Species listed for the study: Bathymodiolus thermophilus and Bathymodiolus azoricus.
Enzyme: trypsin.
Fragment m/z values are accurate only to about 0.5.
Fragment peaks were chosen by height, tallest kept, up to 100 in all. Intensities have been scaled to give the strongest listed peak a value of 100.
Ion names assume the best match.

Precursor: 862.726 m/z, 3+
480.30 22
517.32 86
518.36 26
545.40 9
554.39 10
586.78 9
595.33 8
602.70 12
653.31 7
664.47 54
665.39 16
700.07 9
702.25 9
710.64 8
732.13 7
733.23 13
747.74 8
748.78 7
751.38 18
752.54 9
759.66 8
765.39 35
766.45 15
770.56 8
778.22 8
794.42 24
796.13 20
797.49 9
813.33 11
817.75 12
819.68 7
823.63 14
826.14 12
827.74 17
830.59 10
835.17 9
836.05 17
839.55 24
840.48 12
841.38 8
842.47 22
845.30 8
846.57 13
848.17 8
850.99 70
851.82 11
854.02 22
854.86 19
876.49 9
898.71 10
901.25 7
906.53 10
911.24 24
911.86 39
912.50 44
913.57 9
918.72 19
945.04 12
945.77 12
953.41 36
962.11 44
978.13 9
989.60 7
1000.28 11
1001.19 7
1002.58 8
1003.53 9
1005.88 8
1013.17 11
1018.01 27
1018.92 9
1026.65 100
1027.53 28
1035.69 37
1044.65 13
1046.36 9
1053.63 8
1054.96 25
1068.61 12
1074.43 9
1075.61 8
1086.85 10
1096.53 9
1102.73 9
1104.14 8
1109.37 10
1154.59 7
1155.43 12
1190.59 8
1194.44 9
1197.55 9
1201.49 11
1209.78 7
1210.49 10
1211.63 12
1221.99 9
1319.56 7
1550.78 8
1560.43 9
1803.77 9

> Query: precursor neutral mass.
Mass (neutral) 2585.156 Da, computed as (m/z − 1.00728) × 3.

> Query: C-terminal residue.
Arginine, written R.

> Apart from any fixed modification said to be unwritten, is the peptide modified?
No, there is none to report.

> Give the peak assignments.
y(5) at 517.32, y(6) at 664.47, y(7) at 765.39, y(8) at 912.50, y(10)++ at 595.33, y(16)++ at 918.72, y(18)++ at 1003.53, b(5) at 480.30, b(8) at 751.38, b(10) at 953.41, b(12) at 1211.63, b(17)++ at 911.86, b(18)++ at 962.11, b(19)++ at 1035.69, b(17)-H2O at 1803.77, b(23)-H2O++ at 1197.55, y(9) or b(19)-H2O++ at 1026.65, y(5) isotope at 518.36, y(6) isotope at 665.39, b(8) isotope at 752.54, y(7) isotope at 766.45, y(8) isotope at 913.57

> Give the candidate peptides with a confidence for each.
1. STAGYTGITTEEGEYNFTFPSTGR - 99%

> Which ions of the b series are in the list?
b5, b8, b10, b12, b17, b18 and b19.